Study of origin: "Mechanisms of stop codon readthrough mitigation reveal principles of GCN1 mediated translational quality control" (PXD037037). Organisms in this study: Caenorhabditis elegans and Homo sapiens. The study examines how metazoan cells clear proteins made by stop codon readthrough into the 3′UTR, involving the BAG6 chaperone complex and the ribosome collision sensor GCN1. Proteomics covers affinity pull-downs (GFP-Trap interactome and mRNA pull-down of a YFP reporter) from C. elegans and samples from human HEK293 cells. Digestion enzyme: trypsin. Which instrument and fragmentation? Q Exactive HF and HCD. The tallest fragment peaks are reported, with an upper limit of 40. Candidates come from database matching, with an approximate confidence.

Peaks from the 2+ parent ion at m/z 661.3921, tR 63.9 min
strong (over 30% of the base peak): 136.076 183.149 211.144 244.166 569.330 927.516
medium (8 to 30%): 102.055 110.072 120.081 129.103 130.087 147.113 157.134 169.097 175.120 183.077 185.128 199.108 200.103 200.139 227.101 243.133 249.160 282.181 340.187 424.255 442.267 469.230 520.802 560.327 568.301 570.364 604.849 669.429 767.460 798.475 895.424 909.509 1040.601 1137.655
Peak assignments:
147.113	y1 +K
244.166	y2 +P
442.267	y4 +PT
570.364	y5 +K
669.429	y6 +V
798.475	y7 +E
927.516	y8 +E
1040.601	y9 +I
520.802	y9^2+
1137.655	y10 +P
569.330	y10^2+
604.849	y11^2+ +A
185.128	b2 +LA
282.181	b3 +P
129.103	y1-18
130.087	y1-17
424.255	y4-18
909.509	y8-18
560.327	y10-18^2+
157.134	a2
169.097	internal AP
183.149	internal PI-28
199.108	internal PT
211.144	internal PI
243.133	internal IE
340.187	internal PIE
469.230	internal PIEE
568.301	internal PIEEV
102.055	imm(E)
Best match: LAPIEEVKPTPK
Match confidence: 99%
Other contenders: none in contention
PTMs: none
Monoisotopic mass: 1320.7653 Da
Precursor mass error: +3.3 ppm
Backbone bonds with an ion: 10 of 11
Organism: Caenorhabditis elegans